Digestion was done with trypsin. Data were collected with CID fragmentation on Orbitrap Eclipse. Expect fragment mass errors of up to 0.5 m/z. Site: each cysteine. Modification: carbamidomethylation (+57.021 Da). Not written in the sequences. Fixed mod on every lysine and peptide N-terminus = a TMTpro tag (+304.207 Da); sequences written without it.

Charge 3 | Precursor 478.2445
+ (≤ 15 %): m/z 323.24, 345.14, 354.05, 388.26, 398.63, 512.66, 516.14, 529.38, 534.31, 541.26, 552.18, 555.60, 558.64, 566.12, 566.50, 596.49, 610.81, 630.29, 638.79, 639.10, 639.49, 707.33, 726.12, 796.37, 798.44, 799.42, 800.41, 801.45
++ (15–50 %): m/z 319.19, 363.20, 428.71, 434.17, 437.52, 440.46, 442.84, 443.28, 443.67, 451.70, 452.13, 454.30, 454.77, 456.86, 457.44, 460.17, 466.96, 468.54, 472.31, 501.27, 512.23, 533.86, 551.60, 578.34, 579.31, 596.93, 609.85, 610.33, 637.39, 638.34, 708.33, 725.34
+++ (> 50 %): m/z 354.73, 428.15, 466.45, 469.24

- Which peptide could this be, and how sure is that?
  FNAAM[+15.9949]SQSTR, 0.99

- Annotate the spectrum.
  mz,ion
428.15,b5++
637.39,b3+
725.34,y6+
363.20,y3+
578.34,y5+
708.33,b4+ or y6-NH3+
434.17,y8++
638.34,b3+ isotope
796.37,y7+
398.63,y7++

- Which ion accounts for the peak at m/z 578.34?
  It is y5+ at m/z 578.34: the last 5 residues (SQSTR), charge 1+.

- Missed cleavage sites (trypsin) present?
  Missed cleavages: none.

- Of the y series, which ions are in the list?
  y3, y5, y6, y7 and y8.